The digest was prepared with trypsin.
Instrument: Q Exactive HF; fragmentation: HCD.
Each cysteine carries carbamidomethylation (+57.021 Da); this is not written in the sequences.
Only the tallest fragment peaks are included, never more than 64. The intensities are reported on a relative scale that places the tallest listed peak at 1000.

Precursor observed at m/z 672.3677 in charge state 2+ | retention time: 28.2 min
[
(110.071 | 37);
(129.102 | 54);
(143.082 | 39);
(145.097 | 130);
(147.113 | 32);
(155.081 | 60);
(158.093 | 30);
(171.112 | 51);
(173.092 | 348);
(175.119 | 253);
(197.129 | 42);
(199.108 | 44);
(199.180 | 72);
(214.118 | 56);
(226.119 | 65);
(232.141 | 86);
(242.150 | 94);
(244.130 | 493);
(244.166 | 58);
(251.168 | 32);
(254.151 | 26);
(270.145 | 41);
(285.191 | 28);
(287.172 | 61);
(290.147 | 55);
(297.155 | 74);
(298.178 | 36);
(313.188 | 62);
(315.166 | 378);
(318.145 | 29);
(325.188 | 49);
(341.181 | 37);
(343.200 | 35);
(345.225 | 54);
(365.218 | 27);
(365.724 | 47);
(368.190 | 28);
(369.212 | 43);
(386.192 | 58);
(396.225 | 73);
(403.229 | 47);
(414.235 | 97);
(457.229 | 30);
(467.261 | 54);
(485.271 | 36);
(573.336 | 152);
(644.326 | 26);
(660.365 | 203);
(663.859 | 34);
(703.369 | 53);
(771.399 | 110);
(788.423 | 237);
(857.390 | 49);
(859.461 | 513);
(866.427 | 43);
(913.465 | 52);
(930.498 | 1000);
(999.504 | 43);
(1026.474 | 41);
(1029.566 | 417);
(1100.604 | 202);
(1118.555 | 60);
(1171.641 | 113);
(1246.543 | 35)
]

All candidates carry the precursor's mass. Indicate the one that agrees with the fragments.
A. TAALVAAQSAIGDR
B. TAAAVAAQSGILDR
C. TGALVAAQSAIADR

Chosen: B (TAAAVAAQSGILDR).

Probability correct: 0.99
Peak labels:
mz,ion
143.082,internal AA
145.097,a2
155.081,b2-18
158.093,y1-17
171.112,internal AV
173.092,b2
175.119,y1
214.118,internal AAA
226.119,b3-18
242.150,internal AAV
244.130,b3
287.172,a4
290.147,y2
297.155,b4-18
313.188,internal AAAV
315.166,b4
396.225,b5-18
403.229,y3
414.235,b5
467.261,b6-18
485.271,b6
573.336,y5
660.365,y6
663.859,precursor-17^2
771.399,b9
788.423,y7
859.461,y8
913.465,y9-17
930.498,y9
1029.566,y10
1100.604,y11
1171.641,y12